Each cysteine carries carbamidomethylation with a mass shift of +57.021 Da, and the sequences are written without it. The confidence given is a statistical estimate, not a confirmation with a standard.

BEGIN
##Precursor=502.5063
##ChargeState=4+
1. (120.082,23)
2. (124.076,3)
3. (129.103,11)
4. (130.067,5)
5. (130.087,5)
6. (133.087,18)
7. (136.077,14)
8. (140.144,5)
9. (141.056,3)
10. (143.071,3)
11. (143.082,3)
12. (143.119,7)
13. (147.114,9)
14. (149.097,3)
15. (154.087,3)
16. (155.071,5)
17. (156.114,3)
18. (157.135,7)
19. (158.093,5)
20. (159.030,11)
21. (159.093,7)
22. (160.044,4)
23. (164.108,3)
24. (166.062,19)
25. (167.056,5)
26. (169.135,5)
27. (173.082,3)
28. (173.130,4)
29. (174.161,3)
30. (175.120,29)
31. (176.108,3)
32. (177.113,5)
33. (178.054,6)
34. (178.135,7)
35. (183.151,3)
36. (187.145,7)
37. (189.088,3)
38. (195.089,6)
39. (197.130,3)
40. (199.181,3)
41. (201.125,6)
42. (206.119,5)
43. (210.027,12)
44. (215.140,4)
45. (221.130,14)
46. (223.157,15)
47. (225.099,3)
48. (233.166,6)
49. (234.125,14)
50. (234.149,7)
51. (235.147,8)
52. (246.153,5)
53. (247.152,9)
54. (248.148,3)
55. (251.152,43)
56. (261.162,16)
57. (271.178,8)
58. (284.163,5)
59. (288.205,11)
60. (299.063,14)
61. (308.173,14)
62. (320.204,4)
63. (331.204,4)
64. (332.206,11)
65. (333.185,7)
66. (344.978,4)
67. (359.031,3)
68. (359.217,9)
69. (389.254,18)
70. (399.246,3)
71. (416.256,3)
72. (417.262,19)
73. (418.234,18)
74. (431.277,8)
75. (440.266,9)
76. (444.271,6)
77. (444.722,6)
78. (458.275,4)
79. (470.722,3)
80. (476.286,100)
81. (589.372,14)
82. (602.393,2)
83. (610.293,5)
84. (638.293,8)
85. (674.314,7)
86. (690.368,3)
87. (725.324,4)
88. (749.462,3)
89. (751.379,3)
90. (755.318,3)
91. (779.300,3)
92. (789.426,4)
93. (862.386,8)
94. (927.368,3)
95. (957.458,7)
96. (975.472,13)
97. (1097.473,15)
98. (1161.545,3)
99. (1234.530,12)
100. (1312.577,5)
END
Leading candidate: LHGLGDTGHSWADALSTIR (99%)
PTMs: none; Molecular formula: C87H135N27O28; Theoretical neutral mass: 2005.9970 Da; Error: -0.4 ppm; Backbone bonds with an ion: 12 of 18; Source protein: Acyl-protein thioesterase 2 (LYPLA2, O95372); Organism: Homo sapiens
Annotated peaks: y1-NH3 158.093 | W immonium 159.093 | y1 175.120 | a2 223.157 | b2 251.152 | y2-NH3 271.178 | y2 288.205 | b3 308.173 | y3 389.254 | b9(2+) 444.722 | y4-H2O 458.275 | y4 476.286 | y5 589.372 | b13(2+) 674.314 | b8 751.379 | b10-H2O 957.458 | b10 975.472 | b11 1161.545

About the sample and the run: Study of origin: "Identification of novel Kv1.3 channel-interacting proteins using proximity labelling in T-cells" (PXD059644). The origin of the sample is Homo sapiens. Recorded for this sample: strain: Jurkat clone E6-1; material: cells; medium: RPMI-1640 with 10% FBS. Digest: trypsin. The instrument was Q Exactive. Fragment peaks have been charge-reduced to 1+ wherever their charge could be determined.